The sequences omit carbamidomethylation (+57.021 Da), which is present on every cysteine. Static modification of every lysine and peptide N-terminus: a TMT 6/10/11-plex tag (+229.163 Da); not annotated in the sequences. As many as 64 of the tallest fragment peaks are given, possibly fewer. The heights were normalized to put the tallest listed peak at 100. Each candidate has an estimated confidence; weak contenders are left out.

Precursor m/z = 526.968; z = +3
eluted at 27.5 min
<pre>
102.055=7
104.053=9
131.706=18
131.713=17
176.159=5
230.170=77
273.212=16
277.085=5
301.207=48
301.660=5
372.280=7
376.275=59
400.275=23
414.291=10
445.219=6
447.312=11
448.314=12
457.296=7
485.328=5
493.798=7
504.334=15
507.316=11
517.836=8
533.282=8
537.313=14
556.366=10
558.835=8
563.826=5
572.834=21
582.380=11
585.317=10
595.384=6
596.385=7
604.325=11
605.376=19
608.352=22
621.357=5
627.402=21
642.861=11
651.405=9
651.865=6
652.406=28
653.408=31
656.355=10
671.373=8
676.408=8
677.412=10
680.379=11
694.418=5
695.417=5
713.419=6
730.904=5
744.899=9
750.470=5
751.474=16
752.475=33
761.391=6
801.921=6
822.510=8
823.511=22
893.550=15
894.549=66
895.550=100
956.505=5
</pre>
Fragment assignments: 376.275 -> y1, 447.312 -> y2, 504.334 -> y3, 605.376 -> y4, 414.291 -> b2, 485.328 -> b3, 556.366 -> b4, 627.402 -> b5, 956.505 -> b8-H2O, 102.055 -> imm. E, 104.053 -> imm. M, 230.170 -> whole tag
Candidate sequences:
1) IAAAAM[Oxidation]EATGAK (prob. 98%)
PTMs: oxidation on M6
Elemental formula: C62[13C]8H121N15[15N]2O21S
Monoisotopic mass: 1577.8853 Da
Matched intensity: 25%
Cleavages seen: 8 of 11
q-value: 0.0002
Protein: HIT family protein (DQK91_03775, A0A6P1ZLZ5)
Residues: 71-82
Taxon: Oceanidesulfovibrio marinus
Observed mass: 1577.882 Da
Order not shown by the fragments: I1-A2, M6-A8

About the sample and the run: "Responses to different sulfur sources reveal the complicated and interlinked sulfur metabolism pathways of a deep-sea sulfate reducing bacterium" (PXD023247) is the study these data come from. The sample originates from Oceanidesulfovibrio marinus. Recorded for this sample: run type: fraction series; strain: CS1; material: cells. Peptides were produced with trypsin as the protease. How were the spectra acquired? On Q Exactive Plus, using HCD.